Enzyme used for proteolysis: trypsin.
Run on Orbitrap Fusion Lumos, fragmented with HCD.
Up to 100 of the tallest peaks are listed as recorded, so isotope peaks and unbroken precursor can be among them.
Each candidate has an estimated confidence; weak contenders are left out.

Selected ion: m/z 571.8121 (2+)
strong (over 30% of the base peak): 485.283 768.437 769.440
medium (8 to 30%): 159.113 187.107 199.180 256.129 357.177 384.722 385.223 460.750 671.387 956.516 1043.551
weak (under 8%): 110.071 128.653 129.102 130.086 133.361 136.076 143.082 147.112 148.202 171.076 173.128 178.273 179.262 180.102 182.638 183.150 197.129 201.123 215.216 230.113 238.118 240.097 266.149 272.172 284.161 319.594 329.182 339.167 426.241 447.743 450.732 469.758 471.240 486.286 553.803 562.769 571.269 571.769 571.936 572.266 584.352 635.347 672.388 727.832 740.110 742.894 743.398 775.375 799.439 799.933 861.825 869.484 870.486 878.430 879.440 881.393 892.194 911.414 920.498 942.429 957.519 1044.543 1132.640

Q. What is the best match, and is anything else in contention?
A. VSSTPSVPAAAR (prob. 0.99)

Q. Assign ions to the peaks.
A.
768.437 y8
485.283 y5
769.440 y8+i
384.722 y8^2
357.177 b4-18
159.113 a2
187.107 b2
956.516 y10
385.223 y8^2+i
1043.551 y11
256.129 b3-18
671.387 y7
426.241 y9-18^2
957.519 y10+i
486.286 y5+i
584.352 y6
266.149 internal PSV-18
869.484 y9
469.758 y10-18^2
672.388 y7+i
284.161 internal PSV
870.486 y9+i
197.129 internal VP
143.082 internal AA